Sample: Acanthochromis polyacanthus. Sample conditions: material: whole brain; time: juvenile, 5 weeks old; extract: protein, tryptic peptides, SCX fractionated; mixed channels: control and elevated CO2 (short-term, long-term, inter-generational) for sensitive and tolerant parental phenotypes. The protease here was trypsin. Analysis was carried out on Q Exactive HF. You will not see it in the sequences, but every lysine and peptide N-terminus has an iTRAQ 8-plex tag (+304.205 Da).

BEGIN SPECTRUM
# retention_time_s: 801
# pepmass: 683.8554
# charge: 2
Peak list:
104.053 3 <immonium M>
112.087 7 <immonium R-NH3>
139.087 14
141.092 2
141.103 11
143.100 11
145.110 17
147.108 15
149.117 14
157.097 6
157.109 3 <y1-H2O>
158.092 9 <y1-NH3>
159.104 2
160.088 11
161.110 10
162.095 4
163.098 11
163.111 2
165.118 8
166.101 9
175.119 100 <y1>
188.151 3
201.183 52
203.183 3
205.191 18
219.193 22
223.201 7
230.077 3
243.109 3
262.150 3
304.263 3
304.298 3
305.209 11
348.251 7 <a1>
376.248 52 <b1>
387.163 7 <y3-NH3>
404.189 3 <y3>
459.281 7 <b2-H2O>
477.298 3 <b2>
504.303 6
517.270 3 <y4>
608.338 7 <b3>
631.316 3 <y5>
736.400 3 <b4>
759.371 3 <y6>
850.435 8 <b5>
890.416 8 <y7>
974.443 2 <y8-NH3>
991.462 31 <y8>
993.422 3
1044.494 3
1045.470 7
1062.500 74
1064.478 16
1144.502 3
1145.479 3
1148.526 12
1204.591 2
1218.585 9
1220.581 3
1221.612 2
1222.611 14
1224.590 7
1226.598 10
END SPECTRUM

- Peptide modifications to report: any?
  No modification to report.

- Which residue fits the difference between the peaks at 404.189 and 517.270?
  The spacing of 113.081 matches leucine or isoleucine (L/I), whose residue mass is 113.084.

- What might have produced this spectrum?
  ATMQNLNDR, very high, 99%

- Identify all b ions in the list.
  b1, b2, b3, b4 and b5.